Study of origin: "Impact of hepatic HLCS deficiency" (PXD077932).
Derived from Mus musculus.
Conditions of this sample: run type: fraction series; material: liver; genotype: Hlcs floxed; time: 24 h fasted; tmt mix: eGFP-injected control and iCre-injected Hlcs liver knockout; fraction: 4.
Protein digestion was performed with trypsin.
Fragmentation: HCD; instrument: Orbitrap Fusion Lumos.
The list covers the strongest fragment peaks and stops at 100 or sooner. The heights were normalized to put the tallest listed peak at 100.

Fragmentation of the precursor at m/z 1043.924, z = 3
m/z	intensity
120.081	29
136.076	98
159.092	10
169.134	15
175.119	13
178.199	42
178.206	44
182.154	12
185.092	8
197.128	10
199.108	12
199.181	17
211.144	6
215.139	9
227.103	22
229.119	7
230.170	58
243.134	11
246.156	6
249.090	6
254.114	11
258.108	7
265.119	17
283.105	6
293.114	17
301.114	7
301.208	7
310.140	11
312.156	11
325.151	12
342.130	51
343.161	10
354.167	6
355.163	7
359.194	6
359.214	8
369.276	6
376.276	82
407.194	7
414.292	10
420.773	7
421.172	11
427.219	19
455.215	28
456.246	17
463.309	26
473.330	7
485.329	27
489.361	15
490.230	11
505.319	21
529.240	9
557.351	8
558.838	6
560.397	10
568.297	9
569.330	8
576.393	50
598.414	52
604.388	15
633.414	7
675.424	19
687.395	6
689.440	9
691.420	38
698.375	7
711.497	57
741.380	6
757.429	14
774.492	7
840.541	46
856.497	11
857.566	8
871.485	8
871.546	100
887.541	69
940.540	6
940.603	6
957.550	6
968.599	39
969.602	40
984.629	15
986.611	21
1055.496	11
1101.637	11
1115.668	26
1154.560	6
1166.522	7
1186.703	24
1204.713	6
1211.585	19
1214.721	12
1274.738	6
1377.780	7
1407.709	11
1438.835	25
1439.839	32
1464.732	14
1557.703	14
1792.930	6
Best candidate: [+229.1629]-AIALLEQFASM[+15.9949]TGIPEDIIPVAVEK[+229.1629] (prob. 0.99)
Modifications: a TMT 6/10/11-plex tag on the N-terminus, oxidation on M11 and a TMT 6/10/11-plex tag on K25 | Intensity explained: 44% | Protein: Carboxylesterase 1F (Ces1f, Q91WU0) | Species: Mus musculus | Neutral mass: 3128.750 Da | Residues whose order the peaks leave open: S10-I14, P15-I18
Annotated peaks:
m/z 871.546: y6
m/z 376.276: y1
m/z 230.170: intact tag
m/z 711.497: b5
m/z 598.414: b4
m/z 342.130: int(PED)
m/z 840.541: b6
m/z 969.602: b7 M+1
m/z 968.599: b7
m/z 1439.839: y11 M+1
m/z 120.081: imm F
m/z 455.215: int(IPED)
m/z 485.329: b3
m/z 1115.668: b8
m/z 1438.835: y11
m/z 1186.703: b9
m/z 505.319: y2
m/z 675.424: y4
m/z 604.388: y3
m/z 984.629: y7
m/z 414.292: b2
m/z 568.297: int(PEDII)
m/z 301.208: b1
m/z 774.492: y5
m/z 940.603: a7
Another precursor seems to contribute: [+229.1629]-EVVEAVTIVETPPM[+15.9949]VVVGIVGYVETPR, charge 3, m/z 1043.24; its peaks: y1 175.119, b3 557.351, b5 757.429, b6 856.497, b7 957.550